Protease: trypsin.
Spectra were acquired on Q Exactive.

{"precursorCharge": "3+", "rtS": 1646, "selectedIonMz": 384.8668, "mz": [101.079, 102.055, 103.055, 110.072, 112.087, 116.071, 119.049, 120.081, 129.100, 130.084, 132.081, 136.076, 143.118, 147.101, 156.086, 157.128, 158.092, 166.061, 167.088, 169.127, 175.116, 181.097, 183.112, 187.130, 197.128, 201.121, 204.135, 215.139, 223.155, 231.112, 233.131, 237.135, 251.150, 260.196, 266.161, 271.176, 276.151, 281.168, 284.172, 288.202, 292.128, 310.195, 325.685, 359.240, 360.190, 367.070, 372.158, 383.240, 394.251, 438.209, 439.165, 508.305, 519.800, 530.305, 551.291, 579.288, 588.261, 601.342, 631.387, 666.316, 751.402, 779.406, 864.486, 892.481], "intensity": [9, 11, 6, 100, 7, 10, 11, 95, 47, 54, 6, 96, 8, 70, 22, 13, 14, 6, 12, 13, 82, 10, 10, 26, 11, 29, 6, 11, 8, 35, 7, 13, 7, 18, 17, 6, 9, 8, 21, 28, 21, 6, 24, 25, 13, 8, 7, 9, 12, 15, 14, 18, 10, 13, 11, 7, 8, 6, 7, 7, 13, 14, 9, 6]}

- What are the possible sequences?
  YQM[+15.9949]LAFVHK
Chance of being right: 99%
Not ruled out: n/a

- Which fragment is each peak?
  110.072: immonium H
120.081: immonium F
130.084: y1-17
136.076: immonium Y
266.161: y2-18
284.172: y2
292.128: b2
383.240: y3
439.165: b3
530.305: y4
601.342: y5

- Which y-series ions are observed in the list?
  y2, y3, y4 and y5.